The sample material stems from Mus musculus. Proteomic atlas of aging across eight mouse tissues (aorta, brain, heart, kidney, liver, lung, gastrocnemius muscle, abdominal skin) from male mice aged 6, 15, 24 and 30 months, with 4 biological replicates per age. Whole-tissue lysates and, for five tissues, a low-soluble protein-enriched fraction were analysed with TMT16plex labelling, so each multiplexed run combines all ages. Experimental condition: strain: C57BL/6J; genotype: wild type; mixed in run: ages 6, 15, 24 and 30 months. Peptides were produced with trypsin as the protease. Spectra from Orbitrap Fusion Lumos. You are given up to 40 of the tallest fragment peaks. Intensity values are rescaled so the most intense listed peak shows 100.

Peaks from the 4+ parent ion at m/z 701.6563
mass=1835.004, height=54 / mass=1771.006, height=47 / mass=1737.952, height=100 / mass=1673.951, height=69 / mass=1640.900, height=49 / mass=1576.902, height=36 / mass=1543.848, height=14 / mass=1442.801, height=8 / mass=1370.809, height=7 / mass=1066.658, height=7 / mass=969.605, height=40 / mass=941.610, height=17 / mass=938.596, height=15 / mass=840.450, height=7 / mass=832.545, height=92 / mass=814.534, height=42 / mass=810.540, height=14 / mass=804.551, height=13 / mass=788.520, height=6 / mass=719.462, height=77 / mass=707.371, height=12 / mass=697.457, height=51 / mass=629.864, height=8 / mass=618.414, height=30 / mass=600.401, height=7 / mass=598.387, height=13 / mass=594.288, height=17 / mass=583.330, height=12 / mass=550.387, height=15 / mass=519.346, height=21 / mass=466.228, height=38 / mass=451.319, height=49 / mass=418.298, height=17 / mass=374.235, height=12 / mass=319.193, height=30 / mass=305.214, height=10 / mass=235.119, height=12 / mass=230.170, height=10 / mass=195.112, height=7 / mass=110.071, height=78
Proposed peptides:
1. (tmtpro)-LTVTLHPPPTETTLRPM(ox)FK(tmtpro) - near certain, 99%
Modified residues: a TMTpro tag on the N-terminus, oxidation on M17 and a TMTpro tag on K19 | Explained intensity: 78% | Cleavages seen: 12 of 18 | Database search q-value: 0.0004 | Source protein: Titin (Ttn, A2ASS6) | Position in protein: 33568-33586
Explained peaks:
* 1737.95 = y12
* 832.55 = b5
* 110.07 = H immonium
* 719.46 = b4
* 1673.95 = y12-CH4SO
* 1835.00 = y13
* 451.32 = y1
* 1640.90 = y11
* 1771.01 = y13-CH4SO
* 814.53 = b5-H2O
* 969.61 = b6
* 1576.90 = y11-CH4SO
* 618.41 = b3
* 519.35 = b2
* 418.30 = b1
* 941.61 = a6
* 1543.85 = y10
* 598.39 = y2
* 804.55 = a5
* 235.12 = int(HP)
* 305.21 = intact tag
* 1442.80 = y9
* 600.40 = b3-H2O
* 195.11 = int(PP)
* 1066.66 = b7